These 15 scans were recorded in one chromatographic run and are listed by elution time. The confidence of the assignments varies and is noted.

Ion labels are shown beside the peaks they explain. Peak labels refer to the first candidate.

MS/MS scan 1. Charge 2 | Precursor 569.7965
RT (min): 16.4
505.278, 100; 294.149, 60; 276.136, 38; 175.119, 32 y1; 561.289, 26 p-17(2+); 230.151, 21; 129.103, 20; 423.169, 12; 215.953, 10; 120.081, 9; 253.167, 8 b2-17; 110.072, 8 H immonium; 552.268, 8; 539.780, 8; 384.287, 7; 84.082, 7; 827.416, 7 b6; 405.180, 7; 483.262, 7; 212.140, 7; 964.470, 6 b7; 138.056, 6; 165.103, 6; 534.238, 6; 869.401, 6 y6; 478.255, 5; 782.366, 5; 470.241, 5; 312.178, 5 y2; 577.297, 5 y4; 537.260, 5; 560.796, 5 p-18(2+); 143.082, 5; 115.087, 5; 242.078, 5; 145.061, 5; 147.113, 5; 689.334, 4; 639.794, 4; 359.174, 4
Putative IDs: {"LRYEQHHR": 0.95}

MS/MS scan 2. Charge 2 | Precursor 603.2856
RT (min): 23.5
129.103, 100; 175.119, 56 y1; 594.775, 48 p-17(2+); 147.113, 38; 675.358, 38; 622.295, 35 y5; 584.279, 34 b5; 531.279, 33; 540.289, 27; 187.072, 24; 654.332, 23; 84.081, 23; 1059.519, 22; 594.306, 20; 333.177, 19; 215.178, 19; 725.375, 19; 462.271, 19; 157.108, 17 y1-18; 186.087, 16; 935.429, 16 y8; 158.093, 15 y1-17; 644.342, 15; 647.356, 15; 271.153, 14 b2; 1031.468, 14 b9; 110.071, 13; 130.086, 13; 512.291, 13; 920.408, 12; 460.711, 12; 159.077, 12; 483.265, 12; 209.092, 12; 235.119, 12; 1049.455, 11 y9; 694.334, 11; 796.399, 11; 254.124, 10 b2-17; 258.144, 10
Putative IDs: {"RNPTDFNGER": 0.90}
Probable co-eluting peptide: GRGQIYPTGEK/2 at m/z 603.32, with 147.113 = y1 | 333.177 = y3 | 512.291 = b5 | 531.279 = y5 | 675.358 = b6 | 1059.519 = b10

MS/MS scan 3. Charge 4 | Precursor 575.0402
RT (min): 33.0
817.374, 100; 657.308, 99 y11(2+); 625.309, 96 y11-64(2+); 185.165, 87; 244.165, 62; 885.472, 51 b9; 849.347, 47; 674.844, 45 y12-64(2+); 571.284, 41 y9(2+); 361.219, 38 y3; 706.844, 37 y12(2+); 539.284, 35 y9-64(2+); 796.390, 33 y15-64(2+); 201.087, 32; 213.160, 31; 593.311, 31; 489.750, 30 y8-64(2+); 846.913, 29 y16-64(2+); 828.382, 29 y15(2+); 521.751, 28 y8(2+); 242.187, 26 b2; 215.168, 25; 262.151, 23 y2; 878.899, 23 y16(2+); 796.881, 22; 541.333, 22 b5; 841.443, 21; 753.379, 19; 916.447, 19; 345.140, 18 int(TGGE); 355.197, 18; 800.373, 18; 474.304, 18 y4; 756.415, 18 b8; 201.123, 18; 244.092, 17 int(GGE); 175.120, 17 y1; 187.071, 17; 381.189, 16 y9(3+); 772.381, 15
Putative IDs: {"LKEAVTGGEVGDVHM[+15.9949]M[+15.9949]HIVSR": 0.99}

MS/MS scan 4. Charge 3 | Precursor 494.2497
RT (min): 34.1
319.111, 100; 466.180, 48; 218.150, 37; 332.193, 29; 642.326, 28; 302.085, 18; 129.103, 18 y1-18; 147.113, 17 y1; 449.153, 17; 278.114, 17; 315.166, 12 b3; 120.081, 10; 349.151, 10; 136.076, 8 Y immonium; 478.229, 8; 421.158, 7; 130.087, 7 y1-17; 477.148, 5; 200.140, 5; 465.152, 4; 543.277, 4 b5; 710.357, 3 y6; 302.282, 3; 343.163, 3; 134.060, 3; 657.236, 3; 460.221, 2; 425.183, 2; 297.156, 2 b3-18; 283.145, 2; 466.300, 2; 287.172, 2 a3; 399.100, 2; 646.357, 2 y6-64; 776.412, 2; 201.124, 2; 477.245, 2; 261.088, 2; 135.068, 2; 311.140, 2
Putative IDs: {"KGEEVVEPVM[+15.9949]GYK": 0.90}

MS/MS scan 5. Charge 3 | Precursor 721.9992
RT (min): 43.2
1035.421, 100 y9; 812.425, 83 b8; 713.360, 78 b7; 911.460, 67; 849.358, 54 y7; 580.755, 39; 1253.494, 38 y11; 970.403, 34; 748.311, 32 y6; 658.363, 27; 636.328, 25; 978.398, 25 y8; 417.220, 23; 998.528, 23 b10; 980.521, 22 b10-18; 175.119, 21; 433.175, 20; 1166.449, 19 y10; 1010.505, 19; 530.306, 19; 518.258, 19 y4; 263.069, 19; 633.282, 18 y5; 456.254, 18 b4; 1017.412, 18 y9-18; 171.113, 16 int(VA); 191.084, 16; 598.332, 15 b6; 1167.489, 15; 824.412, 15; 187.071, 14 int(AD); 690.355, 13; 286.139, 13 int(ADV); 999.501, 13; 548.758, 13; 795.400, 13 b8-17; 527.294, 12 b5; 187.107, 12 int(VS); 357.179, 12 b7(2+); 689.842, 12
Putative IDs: {"KNNVAADVVSMGETDDNQEK": 0.99}

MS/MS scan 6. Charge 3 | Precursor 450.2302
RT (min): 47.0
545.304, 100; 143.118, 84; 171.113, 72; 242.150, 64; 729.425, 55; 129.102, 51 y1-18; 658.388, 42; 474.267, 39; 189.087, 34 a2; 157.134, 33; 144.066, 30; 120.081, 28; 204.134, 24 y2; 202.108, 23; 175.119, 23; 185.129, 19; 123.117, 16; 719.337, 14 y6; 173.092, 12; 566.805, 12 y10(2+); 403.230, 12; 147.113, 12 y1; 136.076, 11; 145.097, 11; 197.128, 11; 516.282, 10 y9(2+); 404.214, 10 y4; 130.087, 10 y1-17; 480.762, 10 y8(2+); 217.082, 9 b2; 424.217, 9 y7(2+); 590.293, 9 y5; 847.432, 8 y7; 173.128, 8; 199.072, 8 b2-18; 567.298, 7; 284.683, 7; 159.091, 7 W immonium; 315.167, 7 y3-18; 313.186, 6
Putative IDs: {"DTTALKEWAEGK": 0.99}

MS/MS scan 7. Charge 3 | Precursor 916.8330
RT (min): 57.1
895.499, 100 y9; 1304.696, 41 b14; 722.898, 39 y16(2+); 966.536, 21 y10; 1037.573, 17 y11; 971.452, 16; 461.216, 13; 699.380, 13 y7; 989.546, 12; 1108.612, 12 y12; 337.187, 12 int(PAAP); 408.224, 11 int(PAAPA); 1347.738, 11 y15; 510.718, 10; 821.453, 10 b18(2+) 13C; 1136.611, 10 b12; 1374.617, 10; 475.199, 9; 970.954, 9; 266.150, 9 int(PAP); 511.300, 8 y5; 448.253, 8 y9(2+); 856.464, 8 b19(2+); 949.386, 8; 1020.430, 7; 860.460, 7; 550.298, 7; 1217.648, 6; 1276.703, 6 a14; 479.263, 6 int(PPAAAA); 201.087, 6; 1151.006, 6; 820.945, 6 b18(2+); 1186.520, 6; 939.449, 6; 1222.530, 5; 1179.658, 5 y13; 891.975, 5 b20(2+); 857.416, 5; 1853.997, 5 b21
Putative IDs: {"VTDPASIGRPAAPAPPAAAAAPVSTPAAPR": 0.90}

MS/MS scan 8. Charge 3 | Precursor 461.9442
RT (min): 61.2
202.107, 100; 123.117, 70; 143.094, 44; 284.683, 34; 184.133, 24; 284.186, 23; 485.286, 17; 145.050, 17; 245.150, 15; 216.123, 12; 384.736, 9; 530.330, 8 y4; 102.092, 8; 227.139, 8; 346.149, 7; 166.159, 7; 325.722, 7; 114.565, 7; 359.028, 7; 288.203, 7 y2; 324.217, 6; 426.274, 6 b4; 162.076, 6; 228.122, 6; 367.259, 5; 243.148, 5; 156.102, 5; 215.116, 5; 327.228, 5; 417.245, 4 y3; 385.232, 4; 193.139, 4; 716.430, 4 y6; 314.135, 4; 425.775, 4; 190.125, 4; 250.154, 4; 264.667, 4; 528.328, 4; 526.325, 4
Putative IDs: {"KLPSEISVLEIR": 0.90}

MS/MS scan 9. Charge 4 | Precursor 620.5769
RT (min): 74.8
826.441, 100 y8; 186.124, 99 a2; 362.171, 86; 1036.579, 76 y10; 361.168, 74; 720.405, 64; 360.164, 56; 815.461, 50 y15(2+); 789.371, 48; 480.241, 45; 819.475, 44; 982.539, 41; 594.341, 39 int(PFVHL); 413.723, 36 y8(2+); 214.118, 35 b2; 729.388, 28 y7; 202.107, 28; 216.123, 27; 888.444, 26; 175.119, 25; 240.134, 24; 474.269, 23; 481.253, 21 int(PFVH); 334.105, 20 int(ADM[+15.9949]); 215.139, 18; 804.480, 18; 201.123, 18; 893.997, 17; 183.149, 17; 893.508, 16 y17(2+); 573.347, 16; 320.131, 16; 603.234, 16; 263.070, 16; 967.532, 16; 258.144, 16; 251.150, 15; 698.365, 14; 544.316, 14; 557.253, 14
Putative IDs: {"NVADM[+15.9949]FGVPFVHLPIPPKDQGGK": 0.90}

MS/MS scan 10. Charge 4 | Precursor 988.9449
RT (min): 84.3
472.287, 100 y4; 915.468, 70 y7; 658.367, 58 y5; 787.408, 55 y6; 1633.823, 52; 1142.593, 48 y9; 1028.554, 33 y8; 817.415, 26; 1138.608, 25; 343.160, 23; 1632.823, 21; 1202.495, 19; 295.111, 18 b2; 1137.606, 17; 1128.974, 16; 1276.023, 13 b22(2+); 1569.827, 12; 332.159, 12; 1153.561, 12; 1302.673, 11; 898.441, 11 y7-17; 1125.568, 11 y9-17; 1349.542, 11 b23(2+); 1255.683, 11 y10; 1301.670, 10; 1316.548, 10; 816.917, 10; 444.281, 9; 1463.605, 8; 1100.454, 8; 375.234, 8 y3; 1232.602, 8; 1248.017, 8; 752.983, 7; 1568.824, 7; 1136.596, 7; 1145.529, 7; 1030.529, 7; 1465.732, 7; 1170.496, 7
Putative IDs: {"MYPLGFKEWGDDM[+15.9949]KFDASDEDGM[+15.9949]INLQEWPTVR": 0.85}

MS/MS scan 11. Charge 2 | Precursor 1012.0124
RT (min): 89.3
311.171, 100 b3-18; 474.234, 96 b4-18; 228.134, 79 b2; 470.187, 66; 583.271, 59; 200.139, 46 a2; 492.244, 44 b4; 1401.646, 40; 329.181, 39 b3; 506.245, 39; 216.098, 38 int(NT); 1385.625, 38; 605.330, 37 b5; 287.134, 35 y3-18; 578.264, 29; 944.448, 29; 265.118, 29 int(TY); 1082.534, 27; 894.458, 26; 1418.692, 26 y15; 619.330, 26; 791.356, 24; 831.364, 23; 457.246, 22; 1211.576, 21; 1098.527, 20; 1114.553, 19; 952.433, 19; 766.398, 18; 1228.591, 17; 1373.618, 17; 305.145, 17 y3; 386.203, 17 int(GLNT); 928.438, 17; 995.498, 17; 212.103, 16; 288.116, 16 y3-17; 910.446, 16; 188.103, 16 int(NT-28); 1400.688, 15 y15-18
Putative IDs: {"NITYLPTGGGSNM[+15.9949]LLGLNTA": 0.90}

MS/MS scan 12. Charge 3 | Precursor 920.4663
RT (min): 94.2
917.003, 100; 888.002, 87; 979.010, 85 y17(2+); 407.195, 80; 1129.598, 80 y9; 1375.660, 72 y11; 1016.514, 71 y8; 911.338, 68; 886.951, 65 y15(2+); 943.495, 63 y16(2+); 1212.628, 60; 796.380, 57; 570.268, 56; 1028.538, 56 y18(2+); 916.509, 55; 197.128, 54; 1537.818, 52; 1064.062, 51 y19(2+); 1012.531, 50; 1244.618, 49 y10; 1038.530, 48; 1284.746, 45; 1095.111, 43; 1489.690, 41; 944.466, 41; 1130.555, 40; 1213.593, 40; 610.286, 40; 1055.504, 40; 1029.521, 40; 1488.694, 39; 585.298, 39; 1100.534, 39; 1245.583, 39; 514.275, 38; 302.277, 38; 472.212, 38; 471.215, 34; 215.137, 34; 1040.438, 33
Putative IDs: {"VSSTEEAVALGNLLMDLGYFHHVTR": 0.90}

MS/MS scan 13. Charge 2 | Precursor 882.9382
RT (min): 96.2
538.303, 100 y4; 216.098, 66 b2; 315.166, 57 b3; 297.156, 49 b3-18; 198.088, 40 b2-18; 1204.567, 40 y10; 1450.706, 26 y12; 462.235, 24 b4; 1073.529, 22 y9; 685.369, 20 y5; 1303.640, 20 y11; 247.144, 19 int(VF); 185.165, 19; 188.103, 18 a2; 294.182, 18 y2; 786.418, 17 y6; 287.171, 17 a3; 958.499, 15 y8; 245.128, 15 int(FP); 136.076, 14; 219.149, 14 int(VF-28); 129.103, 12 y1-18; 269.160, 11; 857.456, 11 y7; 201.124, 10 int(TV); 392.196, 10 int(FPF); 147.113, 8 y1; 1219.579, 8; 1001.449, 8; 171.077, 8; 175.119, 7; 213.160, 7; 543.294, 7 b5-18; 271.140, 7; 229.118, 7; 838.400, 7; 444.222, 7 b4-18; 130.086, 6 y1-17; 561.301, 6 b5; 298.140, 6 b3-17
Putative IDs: {"NTVFVMDTATFPFFK": 0.99}

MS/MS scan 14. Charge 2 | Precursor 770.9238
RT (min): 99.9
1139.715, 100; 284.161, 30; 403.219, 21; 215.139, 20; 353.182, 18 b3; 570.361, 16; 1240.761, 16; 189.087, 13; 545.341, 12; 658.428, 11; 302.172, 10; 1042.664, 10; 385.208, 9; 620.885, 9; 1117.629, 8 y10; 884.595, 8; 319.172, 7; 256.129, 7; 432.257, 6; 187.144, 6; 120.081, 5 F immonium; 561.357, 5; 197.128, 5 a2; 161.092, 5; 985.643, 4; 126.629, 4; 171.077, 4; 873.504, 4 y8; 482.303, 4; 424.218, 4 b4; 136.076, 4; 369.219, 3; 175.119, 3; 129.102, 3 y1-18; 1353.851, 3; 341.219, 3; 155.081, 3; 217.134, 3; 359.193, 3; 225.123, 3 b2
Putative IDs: {"[-17.0265]-QIQAPFSLVQEVAK": 0.90}
Probable co-eluting peptide: STITPGTILILLSGR/2 at m/z 771.47, with 175.119 = y1 | 189.087 = b2 | 302.172 = b3 | 319.172 = y3 | 403.219 = b4 | 432.257 = y4 | 545.341 = y5 | 658.428 = y6 | 884.595 = y8 | 985.643 = y9 | 1042.664 = y10 | 1139.715 = y11 | 1240.761 = y12 | 1353.851 = y13

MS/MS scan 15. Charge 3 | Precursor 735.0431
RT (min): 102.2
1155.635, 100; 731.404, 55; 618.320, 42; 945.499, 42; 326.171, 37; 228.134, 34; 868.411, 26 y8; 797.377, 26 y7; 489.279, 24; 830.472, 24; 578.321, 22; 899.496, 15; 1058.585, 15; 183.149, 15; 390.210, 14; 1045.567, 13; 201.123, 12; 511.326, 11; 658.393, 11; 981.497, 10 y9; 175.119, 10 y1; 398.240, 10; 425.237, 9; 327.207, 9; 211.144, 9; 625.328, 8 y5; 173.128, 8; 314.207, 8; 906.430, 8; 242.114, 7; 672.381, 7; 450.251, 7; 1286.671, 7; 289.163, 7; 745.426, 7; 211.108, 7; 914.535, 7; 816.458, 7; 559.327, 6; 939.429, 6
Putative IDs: {"GLPGGWAAAAADALLAGDSSYLR": 0.60}
Probable co-eluting peptide: VQVALFSATMPLDVLEVTNR/3 at m/z 735.07, with 228.134 = b2 | 289.163 = y2 | 390.210 = y3 | 398.240 = b4 | 489.279 = y4 | 511.326 = b5 | 618.320 = y5 | 658.393 = b6 | 731.404 = y6 | 745.426 = b7 | 816.458 = b8 | 830.472 = y7 | 945.499 = y8 | 1058.585 = y9 | 1155.635 = y10 | 1286.671 = y11

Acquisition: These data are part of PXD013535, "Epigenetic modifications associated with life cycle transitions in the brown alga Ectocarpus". Origin (species): Ectocarpus siliculosus. Recorded for this sample: strain: Ec32; material: histones from isolated nuclei; extract: acid-extracted histones, SDS-PAGE gel band, protease digest. Proteolytic enzyme: trypsin. Spectra were recorded on Q Exactive HF-X using HCD fragmentation.